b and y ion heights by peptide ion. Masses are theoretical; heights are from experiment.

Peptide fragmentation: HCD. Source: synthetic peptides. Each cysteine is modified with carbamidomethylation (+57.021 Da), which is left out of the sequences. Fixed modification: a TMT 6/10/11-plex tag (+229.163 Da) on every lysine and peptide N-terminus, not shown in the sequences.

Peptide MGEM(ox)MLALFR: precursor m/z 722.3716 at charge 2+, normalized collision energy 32
175.12 100 y1+
322.19 13 y2+
361.21 51 b1+
418.23 27 b2+
435.27 8 y3+
506.31 16 y4+
547.27 38 b3+
619.39 5 y5+
694.31 10 b4+
750.43 15 y6+
825.35 29 b5+
897.47 8 y7+
938.43 12 b6+
1009.47 37 b7+
1083.53 24 y9+
1122.56 28 b8+
1269.62 13 b9+

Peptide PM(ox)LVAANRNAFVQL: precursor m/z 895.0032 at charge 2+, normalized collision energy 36
132.10 19 y1+
260.16 46 y2+
327.22 9 b1+
359.23 13 y3+
474.26 31 b2+
549.82 19 b8++
587.34 35 b3+
601.84 65 y11++
606.84 17 b9++
642.36 15 b10++
686.41 52 b4+
715.89 50 b11++
757.45 37 b5+
765.43 35 b12++
828.49 100 b6+
829.46 61 b13++
847.48 37 y7+
942.53 13 b7+
1032.56 41 y9+
1103.60 83 y10+
1202.66 91 y11+
1315.75 39 y12+

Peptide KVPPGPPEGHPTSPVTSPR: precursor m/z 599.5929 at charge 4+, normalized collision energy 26
175.12 70 y1+
272.17 12 y2+
294.22 19 b1++
328.69 10 y6++
343.75 45 b2++
359.20 30 y3+
372.21 6 y7++
392.28 13 b3++
460.25 13 y4+
469.32 52 b5++
471.26 35 y9++
485.62 18 b10+++
517.84 16 b6++
559.32 27 y5+
568.30 19 y11++
580.67 6 b13+++
587.43 23 b1+
630.89 50 b8++
646.04 6 b15+++
656.37 61 y6+
659.40 90 b9++
681.34 6 y13++
686.50 42 b2+
727.93 36 b10++
729.87 8 y14++
743.40 58 y7+
806.91 11 y16++
844.45 44 y8+
855.43 29 y17++
937.62 15 b5+
941.51 100 y9+
1317.79 5 b9+
1361.68 6 y13+

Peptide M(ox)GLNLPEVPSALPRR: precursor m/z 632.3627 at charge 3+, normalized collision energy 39
175.12 38 y1+
214.64 4 y3++
271.18 3 y4++
306.70 3 y5++
331.22 1 y2+
350.22 3 y6++
377.21 4 b1+
398.74 100 y7++
428.27 16 y3+
434.23 8 b2+
448.28 38 y8++
541.36 3 y4+
547.31 10 b3+
561.32 16 y10++
612.39 4 y5+
617.87 2 y11++
661.35 47 b4+
674.89 1 y12++
699.43 9 y6+
731.43 1 y13++
759.94 7 y14++
774.44 28 b5+
796.48 47 y7+
895.55 3 y8+
1000.53 9 b7+
1024.59 2 y9+
1099.60 1 b8+
1121.64 5 y10+

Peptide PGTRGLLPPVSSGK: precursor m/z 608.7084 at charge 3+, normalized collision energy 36
321.20 3 b4++
349.71 4 b5++
376.28 10 y1+
384.24 1 b2+
402.24 8 y6++
406.25 9 b6++
433.30 12 y2+
450.77 48 y7++
462.80 23 b7++
485.29 1 b3+
511.32 35 b8++
520.33 15 y3+
559.85 19 b9++
592.37 7 y10++
607.36 44 y4+
609.38 100 b10++
641.39 2 b4+
652.90 5 b11++
670.42 2 y11++
696.41 2 b12++
698.41 1 b5+
706.43 14 y5+
724.92 2 b13++
749.45 3 y13++
803.48 34 y6+
811.50 6 b6+
900.54 24 y7+
924.58 23 b7+
1013.62 2 y8+
1183.72 2 y10+
1217.76 2 b10+

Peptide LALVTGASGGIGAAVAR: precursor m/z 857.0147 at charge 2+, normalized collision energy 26
175.12 22 y1+
246.16 7 y2+
343.25 67 b1+
345.22 4 y3+
414.29 63 b2+
416.26 4 y4+
527.38 85 b3+
544.32 15 y6+
626.44 100 b4+
714.43 7 y8+
727.49 44 b5+
771.45 19 y9+
784.51 11 b6+
855.55 19 b7+
858.48 26 y10+
929.52 15 y11+
942.58 11 b8+
986.54 44 y12+
999.60 4 b9+
1056.63 7 b10+
1087.59 78 y13+
1169.71 11 b11+
1186.65 41 y14+
1297.77 4 b13+
1299.74 26 y15+
1370.78 33 y16+
1467.87 4 b15+
1538.91 7 b16+

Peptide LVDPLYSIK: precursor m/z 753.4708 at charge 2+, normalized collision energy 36
343.25 30 b1+
376.28 25 y1+
442.32 18 b2+
489.36 10 y2+
557.35 100 b3+
576.39 19 y3+
654.40 2 b4+
739.46 15 y4+
767.49 7 b5+
852.54 3 y5+
930.55 6 b6+
949.59 65 y6+
1017.58 5 b7+
1064.62 10 y7+
1130.67 2 b8+
1163.69 7 y8+

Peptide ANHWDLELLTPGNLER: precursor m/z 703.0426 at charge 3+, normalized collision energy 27
175.12 2 y1+
276.66 2 b3++
343.19 9 y6++
369.70 5 b4++
393.71 5 y7++
427.21 33 b5++
483.75 20 b6++
548.27 100 b7++
552.31 11 b3+
588.31 3 y5+
604.82 83 b8++
661.36 24 b9++
685.36 55 y6+
711.88 17 b10++
738.39 1 b4+
786.41 37 y7+
853.42 2 b5+
899.49 20 y8+
966.50 1 b6+
1012.58 10 y9+
1095.54 3 b7+
1141.62 5 y10+
1208.63 2 b8+
1254.71 2 y11+
1369.73 2 y12+

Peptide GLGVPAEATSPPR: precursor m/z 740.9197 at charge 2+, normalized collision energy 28
175.12 5 y1+
287.19 15 b1+
369.22 21 y3+
400.28 25 b2+
456.26 5 y4+
457.30 30 b3+
463.24 2 y9++
556.37 100 b4+
628.34 38 y6+
724.46 5 b6+
757.38 3 y7+
828.42 3 y8+
853.50 18 b7+
925.47 76 y9+
1024.54 4 y10+
1025.58 9 b9+
1081.56 16 y11+
1112.61 19 b10+
1194.65 5 y12+

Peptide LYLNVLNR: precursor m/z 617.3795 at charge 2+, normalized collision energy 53
175.12 62 y1+
289.16 9 y2+
343.25 85 b1+
402.25 9 y3+
501.31 4 y4+
506.32 100 b2+
615.36 4 y5+
619.40 45 b3+
728.44 2 y6+
733.44 50 b4+